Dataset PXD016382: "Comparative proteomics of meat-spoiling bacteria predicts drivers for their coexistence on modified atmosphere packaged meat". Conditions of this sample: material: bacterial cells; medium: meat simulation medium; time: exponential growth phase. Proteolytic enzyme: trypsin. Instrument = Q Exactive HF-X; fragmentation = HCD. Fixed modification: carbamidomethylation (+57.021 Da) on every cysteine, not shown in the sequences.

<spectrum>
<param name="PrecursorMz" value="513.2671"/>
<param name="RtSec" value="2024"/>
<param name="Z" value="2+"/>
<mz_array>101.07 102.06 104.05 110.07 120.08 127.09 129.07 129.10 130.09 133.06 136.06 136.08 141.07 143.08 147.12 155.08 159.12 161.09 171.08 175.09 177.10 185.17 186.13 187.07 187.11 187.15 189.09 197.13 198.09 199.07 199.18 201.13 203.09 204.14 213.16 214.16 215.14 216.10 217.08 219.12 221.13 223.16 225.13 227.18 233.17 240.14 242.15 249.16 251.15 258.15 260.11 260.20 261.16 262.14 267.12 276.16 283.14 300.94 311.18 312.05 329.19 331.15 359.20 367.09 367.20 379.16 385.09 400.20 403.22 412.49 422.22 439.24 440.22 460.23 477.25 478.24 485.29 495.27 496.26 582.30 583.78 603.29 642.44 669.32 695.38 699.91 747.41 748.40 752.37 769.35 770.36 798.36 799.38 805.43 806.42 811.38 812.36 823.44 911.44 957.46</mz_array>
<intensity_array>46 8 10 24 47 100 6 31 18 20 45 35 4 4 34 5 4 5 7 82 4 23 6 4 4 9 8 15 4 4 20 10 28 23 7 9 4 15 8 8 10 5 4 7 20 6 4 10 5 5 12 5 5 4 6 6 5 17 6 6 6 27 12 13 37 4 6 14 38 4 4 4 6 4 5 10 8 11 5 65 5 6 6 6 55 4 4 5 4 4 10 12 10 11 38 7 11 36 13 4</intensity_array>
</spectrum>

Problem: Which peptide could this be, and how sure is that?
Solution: AMQISQYGK
Confidence in the match: near certain

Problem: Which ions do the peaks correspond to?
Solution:
  101.07 imm(Q)
  104.05 imm(M)
  129.10 y(1)-H2O
  130.09 y(1)-NH3
  136.08 imm(Y)
  147.12 y(1)
  175.09 a(2)
  186.13 y(2)-H2O
  187.11 y(2)-NH3
  203.09 b(2)
  204.14 y(2)
  283.14 y(5)-NH3²⁺
  311.18 int. QIS-H2O
  329.19 int. QIS
  331.15 b(3)
  367.20 y(3)
  379.16 int. SQY
  403.22 y(7)-H2O²⁺
  460.23 int. MQIS
  477.25 y(4)-H2O
  582.30 y(5)
  695.38 y(6)
  805.43 y(7)-H2O
  806.42 y(7)-NH3
  823.44 y(7)

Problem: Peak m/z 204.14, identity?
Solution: Identity of m/z 204.14: y(2) - the last 2 residues (GK), charge 1+.

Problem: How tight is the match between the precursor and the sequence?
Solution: We calculate m/z 513.2579, so the error is +18.0 ppm.

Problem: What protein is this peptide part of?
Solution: Enoyl reductase (ER) domain-containing protein (BTBSAS_160040, A0A2X0RZJ6, Brochothrix thermosphacta), residues 3 to 11; it is shared, with other genes numbering 1.

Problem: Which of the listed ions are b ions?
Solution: b2 and b3.